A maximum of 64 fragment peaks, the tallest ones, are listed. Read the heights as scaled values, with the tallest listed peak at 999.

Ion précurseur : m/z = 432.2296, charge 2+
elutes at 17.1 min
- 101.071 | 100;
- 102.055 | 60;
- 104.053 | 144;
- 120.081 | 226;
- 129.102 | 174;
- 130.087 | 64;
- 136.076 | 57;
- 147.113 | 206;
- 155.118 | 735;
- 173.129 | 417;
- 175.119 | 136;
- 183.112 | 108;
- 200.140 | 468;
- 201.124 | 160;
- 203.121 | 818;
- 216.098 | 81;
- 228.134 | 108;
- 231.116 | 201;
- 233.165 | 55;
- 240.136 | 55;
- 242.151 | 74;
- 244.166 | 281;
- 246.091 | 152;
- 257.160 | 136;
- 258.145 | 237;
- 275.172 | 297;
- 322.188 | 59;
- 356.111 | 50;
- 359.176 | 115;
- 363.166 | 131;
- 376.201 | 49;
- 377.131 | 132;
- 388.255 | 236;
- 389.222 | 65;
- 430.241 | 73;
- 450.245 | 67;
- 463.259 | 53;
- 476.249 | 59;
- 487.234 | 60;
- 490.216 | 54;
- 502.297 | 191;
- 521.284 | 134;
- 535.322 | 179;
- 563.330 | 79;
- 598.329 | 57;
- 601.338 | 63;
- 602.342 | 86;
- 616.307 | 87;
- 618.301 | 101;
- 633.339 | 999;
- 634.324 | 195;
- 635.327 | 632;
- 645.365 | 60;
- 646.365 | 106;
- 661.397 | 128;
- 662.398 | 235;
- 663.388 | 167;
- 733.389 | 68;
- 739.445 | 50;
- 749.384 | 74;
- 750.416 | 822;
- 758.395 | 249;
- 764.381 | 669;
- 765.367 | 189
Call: VMMNIQK 0.99
Modified residues: none; Precursor error: +4.8 ppm; Protein: Beta-ketoacyl-[acyl-carrier-protein] synthase III (fabH, F0RGR7); Residues: 277-283; Measured neutral mass: 862.445 Da; Residues whose order the peaks leave open: none
Fragment matches: 147.11: y1; 275.17: y2; 388.26: y3; 502.30: y4; 633.34: y5; 764.38: y6; 231.12: b2; 129.10: y1-H2O; 130.09: y1-NH3; 257.16: y2-H2O; 258.15: y2-NH3; 616.31: y5-NH3; 203.12: a2; 359.18: int MNI; 377.13: int MMN; 487.23: int MNIQ; 490.22: int MMNI; 101.07: imm(Q); 104.05: imm(M)

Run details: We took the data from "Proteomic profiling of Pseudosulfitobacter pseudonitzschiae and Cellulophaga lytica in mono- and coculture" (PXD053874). Species in the dataset: Cellulophaga lytica and Pseudosulfitobacter pseudonitzschiae. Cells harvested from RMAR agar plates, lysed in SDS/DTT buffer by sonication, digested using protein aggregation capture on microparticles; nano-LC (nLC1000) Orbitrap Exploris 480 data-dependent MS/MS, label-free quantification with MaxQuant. Conditions of this sample: material: cells from agar colonies; medium: RMAR agar (1.2% agar). The protease used was trypsin. Mass spectrometer Orbitrap Exploris 480, fragmentation HCD.